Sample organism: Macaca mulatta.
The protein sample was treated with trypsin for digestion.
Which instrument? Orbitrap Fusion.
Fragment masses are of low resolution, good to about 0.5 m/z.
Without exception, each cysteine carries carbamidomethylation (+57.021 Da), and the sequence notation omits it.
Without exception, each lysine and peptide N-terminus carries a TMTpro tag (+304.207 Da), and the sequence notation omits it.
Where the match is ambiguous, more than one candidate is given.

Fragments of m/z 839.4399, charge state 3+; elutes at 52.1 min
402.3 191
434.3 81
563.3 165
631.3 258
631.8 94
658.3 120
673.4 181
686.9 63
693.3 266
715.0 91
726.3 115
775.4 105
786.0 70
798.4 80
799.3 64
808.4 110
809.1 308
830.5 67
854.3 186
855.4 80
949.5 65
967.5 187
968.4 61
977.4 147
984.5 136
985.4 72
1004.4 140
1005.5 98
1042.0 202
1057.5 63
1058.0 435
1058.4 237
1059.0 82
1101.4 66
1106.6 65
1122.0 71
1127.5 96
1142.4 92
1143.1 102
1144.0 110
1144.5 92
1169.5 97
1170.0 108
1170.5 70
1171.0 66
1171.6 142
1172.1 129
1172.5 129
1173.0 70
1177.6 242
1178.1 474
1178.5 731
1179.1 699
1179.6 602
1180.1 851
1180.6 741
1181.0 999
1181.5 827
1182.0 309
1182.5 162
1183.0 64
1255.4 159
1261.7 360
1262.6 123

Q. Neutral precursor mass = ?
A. 2515.298 Da, calculated as (m/z − 1.00728) × 3.

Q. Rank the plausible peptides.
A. EEYQLCQPQSKDQVR
P(correct): 99%

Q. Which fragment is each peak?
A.
1058.0: b12++
1261.7: y8
631.3: y8++
1042.0: y14++
402.3: y3
967.5: b5
854.3: b4
563.3: b2
1255.4: b7
977.4: y13++
1171.6: b14++
1262.6: y8 iso1
726.3: b3
775.4: y10++ or b10-H2O++
1127.5: b6
434.3: b1
855.4: b4 iso1
1122.0: b13++
968.4: b5 iso1